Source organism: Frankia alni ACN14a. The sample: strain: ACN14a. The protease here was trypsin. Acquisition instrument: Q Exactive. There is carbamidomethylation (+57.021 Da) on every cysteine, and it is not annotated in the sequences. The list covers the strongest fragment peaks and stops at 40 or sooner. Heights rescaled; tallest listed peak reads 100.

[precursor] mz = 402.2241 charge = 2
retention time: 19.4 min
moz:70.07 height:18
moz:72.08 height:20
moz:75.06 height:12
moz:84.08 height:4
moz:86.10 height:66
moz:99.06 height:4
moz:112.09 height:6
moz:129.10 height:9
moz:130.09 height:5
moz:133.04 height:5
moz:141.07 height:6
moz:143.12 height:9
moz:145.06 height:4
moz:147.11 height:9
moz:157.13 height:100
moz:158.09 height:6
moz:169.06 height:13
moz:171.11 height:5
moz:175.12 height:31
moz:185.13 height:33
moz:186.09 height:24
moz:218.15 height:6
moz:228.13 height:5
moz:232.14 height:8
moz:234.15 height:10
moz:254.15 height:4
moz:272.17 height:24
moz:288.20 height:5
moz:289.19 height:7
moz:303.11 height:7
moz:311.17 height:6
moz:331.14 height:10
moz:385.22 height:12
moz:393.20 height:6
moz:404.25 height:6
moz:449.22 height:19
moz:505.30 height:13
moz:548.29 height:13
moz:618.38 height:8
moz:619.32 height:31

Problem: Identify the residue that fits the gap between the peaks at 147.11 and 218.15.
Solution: With a residue mass of 71.04, alanine (A) matches the gap of 71.04.

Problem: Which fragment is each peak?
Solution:
| m/z | ion |
|---|---|
| 147.11 | y1 +K |
| 218.15 | y2 +A |
| 289.19 | y3 +A |
| 449.22 | y4 +C |
| 548.29 | y5 +V |
| 619.32 | y6 +A |
| 185.13 | b2 +AL |
| 129.10 | y1-H2O |
| 130.09 | y1-NH3 |
| 157.13 | a2 |
| 143.12 | internal AV-CO |
| 171.11 | internal AV |
| 303.11 | internal CAA |
| 331.14 | internal AVC |
| 72.08 | immonium V |
| 84.08 | immonium K-NH3 |
| 86.10 | immonium L/I |
| 133.04 | immonium C(cam) |

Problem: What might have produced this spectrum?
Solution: ALAVCAAK
Reliability: confident, 99%

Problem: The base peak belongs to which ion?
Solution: m/z: 157.13 | Ion: a2 | Description: the first 2 residues (AL), charge 1+, minus CO